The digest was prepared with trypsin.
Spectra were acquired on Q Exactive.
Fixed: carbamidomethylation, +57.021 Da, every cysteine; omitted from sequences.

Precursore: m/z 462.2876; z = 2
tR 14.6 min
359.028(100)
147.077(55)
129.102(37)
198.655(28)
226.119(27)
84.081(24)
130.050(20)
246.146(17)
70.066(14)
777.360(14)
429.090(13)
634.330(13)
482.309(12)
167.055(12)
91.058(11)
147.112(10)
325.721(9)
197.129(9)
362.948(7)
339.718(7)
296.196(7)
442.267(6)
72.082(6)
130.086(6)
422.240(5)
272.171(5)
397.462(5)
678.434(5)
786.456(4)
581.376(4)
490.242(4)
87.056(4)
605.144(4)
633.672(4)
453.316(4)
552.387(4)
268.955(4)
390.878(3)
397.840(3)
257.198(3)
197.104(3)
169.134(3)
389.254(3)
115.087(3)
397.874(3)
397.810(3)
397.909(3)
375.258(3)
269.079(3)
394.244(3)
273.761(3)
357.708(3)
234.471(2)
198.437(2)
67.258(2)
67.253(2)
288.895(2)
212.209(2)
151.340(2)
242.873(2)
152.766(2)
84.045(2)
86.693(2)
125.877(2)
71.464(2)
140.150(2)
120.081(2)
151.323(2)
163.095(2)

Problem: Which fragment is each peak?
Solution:
ion	m/z
y1 +Q	147.077
y2 +V	246.146
y4 +PV	442.267
b2 +KK	257.198
b4 +PQ	482.309
b6 +PV	678.434
b6^2+	339.718
b7^2+ +V	389.254
y1-17	130.050
internal-PVV	296.196
internal-PQPV	422.240
immonium P	70.066
immonium V	72.082
immonium Q-17	84.045
immonium K-17	84.081

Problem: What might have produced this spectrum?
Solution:
* KKPQPVVQ: 85%

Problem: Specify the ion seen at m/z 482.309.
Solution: m/z 482.309 represents b4, namely the first 4 residues (KKPQ), charge 1+.

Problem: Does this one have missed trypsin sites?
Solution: 1, C-terminal to K1.